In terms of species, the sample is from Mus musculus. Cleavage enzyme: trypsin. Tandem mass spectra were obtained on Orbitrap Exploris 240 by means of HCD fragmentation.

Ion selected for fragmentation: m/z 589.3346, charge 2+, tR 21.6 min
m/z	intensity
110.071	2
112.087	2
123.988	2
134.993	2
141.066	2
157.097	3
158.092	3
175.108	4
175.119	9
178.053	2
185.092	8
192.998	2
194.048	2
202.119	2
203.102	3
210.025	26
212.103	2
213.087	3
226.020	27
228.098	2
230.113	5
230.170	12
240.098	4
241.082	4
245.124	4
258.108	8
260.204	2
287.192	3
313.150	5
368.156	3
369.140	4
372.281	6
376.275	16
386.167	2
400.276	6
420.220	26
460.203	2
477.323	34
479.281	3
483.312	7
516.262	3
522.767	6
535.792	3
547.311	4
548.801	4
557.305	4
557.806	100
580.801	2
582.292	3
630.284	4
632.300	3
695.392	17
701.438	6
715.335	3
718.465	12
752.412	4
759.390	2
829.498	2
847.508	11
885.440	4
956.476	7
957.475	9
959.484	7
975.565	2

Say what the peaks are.
376.275 [y1], 477.323 [y2], 718.465 [y4], 847.508 [y5], 975.565 [y6], 203.102 [b2], 460.203 [b4], 701.438 [y4-NH3], 829.498 [y5-H2O], 479.281 [y6-H2O 2+], 185.092 [b2-H2O], 313.150 [b3-H2O], 175.108 [a2], 368.156 [int(QEQ-H2O)], 386.167 [int(QEQ)], 230.170 [tag ion]

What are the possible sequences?
TTQEQLTK[TMT6plex] (99%)